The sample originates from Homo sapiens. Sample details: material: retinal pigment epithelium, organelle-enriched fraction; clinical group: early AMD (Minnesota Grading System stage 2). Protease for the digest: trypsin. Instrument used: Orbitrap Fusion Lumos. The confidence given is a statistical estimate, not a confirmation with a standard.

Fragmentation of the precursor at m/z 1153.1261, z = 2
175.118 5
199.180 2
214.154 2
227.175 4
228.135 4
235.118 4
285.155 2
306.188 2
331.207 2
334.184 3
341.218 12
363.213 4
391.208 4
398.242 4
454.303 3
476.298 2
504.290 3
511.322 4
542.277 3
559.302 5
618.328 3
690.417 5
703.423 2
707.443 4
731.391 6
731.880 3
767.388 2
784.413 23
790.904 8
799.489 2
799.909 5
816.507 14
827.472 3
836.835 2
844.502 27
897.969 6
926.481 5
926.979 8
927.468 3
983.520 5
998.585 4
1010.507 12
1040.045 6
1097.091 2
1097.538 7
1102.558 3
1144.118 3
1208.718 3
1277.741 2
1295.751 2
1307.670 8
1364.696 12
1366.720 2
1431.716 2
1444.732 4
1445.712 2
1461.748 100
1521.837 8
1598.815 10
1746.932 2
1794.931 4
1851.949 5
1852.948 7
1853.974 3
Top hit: IINLGPVHPGPLSPEPQPMGVR
Confidence: confident
Modified residues: none; Formula: C104H169N29O28S; Precursor mass error: -1.6 ppm; Share of listed intensity explained: 88%; Species: Homo sapiens; Residues whose order the peaks leave open: P6-V7, P11-L12, P14-E15, P16-Q17, P18-M19, G20-V21
Peak identities: y14 at 1461.748, b8 at 844.502, y7 at 784.413, a8 at 816.507, y13 at 1364.696, b3 at 341.218, y9 at 1010.507, y15 at 1598.815, b15 at 1521.837, y12 at 1307.670, y18^2 isotope at 926.979, y15-H2O^2 at 790.904, y18 isotope at 1852.948, y10 at 1097.538, y20^2 at 1040.045, y17^2 at 897.969, y5 at 559.302, y18^2 at 926.481, y15^2 at 799.909, y18 at 1851.949, b7-NH3 at 690.417, y1 at 175.118, int. INLG at 398.242, y14-NH3 at 1444.732, b5 at 511.322, int. HP at 235.118, int. GPVH at 391.208, y17 at 1794.931, b10 at 998.585, b7 at 707.443, int. IN at 228.135, b2 at 227.175, int. PVH at 334.184, prec-H2O^2 at 1144.118, y5-NH3 at 542.277, b8-NH3 at 827.472, b12 at 1208.718, b4 at 454.303, b13 at 1295.751, a2 at 199.180, y7-NH3 at 767.388, y3 at 331.207, int. NLG at 285.155, b17 at 1746.932, b13-H2O at 1277.741